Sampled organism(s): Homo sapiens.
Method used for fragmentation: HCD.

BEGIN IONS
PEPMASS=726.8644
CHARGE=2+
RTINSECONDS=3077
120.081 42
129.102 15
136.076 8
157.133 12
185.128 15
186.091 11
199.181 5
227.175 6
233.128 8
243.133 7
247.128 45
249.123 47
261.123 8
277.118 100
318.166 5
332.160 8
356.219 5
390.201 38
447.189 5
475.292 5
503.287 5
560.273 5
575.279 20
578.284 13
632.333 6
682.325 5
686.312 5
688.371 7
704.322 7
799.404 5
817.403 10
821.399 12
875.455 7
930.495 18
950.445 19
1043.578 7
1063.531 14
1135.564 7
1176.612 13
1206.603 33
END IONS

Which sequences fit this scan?
FELLEKDPYALD
Estimated probability: 99%
Alternatives: none in contention

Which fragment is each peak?
120.081 [imm. F], 136.076 [imm. Y], 157.133 [internal AL-CO], 185.128 [internal AL], 199.181 [internal LL-CO], 227.175 [internal LL], 233.128 [internal PY-CO], 243.133 [internal EL], 247.128 [y2], 249.123 [a2], 261.123 [internal PY], 277.118 [b2], 318.166 [y3], 332.160 [internal PYA], 356.219 [internal ELL], 390.201 [b3], 447.189 [internal DPYA], 475.292 [a4], 503.287 [b4], 560.273 [y5-H2O], 578.284 [y5], 632.333 [b5], 821.399 [y7], 875.455 [b7], 950.445 [y8], 1063.531 [y9], 1135.564 [b9], 1176.612 [y10], 1206.603 [b10]

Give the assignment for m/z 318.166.
m/z 318.166 = y3; the last 3 residues (ALD), charge 1+.

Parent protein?
Melanoma inhibitory activity protein 2 (MIA2, Q96PC5), residues 1103 to 1114.

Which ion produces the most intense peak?
You are looking at b2 at m/z 277.118, which corresponds to the first 2 residues (FE), charge 1+.